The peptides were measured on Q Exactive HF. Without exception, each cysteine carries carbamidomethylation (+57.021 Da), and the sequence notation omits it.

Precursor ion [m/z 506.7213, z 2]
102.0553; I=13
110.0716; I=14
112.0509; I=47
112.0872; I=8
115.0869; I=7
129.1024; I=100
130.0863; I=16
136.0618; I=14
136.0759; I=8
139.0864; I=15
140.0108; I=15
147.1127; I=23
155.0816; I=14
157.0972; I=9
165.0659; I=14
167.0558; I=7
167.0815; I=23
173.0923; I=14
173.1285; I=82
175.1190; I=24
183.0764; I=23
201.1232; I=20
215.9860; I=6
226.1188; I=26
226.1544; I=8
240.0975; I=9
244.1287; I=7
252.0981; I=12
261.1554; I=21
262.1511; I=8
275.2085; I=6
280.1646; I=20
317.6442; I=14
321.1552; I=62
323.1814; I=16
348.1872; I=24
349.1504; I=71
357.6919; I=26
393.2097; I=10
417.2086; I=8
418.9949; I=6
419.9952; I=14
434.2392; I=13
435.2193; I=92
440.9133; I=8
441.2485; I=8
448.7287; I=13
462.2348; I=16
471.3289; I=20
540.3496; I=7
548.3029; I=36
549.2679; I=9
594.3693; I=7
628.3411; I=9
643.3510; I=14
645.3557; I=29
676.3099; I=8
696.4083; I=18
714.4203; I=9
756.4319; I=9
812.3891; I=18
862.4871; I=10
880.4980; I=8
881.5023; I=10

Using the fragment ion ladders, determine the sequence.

The precursor has m/z 506.7213 and charge 2+, which gives a neutral mass of 1011.428 Da.

Series: y; read from: C-terminus; start: water plus a proton (19.018):
y1 147.1127: +128.0949 = K
y2 261.1554: +114.0427 = N
y3 348.1872: +87.0318 = S
y4 435.2193: +87.0321 = S
y5 548.3029: +113.0836 = L/I
y6 645.3557: +97.0528 = P
From the last y ion to the whole peptide (MH+): 367.08 = residues left unassigned

That gives [367.08]PLSSNK; these steps do not settle the rest. L is written for L/I.

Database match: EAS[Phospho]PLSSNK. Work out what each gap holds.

The gap of 367.08 is EAS[Phospho], calculated 367.078.
Its calculated mass is 1011.427 Da, and the precursor gives 1011.428.

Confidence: almost certain, 99%
Explained peaks:
129.1024,y1-H2O
435.2193,y4
548.3029,y5
645.3557,y6
357.6919,y7-H3PO4 2+
348.1872,y3
183.0764,b2-H2O
147.1127,y1
261.1554,y2
130.0863,y1-NH3
323.1814,y6 2+
173.0923,a2
102.0553,a1
393.2097,y8-H3PO4 2+
417.2086,y4-H2O
244.1287,y2-NH3